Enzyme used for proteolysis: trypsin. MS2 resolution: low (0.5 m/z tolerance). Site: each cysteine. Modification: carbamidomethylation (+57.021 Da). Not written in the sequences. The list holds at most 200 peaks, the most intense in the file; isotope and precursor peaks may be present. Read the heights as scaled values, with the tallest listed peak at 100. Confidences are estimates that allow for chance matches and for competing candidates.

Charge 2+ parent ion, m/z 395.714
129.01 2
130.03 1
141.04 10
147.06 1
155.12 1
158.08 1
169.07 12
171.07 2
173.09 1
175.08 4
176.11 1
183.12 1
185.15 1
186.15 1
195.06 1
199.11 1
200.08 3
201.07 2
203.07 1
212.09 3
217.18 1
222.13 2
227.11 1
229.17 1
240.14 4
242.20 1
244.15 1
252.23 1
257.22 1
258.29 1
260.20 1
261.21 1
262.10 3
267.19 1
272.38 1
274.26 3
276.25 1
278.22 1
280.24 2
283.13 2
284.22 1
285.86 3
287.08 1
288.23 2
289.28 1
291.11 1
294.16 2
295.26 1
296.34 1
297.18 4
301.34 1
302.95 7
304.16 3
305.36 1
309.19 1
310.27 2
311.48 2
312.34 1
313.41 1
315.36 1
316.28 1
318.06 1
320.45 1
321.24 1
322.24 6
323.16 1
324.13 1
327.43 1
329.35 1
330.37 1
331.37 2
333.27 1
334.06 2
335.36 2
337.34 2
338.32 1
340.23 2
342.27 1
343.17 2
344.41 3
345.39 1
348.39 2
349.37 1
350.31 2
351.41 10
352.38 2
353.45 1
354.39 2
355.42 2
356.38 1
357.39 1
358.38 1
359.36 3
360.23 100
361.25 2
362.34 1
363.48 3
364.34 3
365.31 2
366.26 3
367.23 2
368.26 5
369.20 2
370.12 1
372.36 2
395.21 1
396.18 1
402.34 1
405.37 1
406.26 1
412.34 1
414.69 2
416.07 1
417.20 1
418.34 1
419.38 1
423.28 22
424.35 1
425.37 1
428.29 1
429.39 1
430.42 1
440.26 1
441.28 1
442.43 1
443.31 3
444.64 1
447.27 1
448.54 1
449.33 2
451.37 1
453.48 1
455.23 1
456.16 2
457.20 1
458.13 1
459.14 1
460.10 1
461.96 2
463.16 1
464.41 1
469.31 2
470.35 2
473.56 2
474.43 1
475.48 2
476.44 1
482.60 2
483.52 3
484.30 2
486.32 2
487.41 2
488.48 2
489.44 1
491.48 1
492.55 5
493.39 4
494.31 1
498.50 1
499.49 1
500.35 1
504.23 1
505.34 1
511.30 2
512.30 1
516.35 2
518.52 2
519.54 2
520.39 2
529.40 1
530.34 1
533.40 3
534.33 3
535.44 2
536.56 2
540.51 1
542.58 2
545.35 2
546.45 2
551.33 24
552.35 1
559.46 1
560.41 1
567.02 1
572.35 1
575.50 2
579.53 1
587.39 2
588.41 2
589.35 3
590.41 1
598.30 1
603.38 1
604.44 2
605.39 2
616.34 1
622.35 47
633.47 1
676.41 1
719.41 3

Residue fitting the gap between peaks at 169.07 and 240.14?
Gap 71.07: alanine (A), residue mass 71.04.

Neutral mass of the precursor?
789.413 Da, which is the difference m/z − 1.00728 multiplied by 2.

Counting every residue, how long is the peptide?
A total of 7 residues.

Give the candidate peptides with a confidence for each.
{"APAQTFR": 0.99}

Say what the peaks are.
ion	m/z
a2	141.04
b2	169.07
y1	175.08
a3	212.09
b3	240.14
y2	322.24
y6-H2O++	351.41
y6++	360.23
b4	368.26
y3	423.28
y3 M+1	424.35
b5	469.31
y4-H2O	533.40
y4-NH3	534.33
y4	551.33
y4 M+1	552.35
y5	622.35
y6	719.41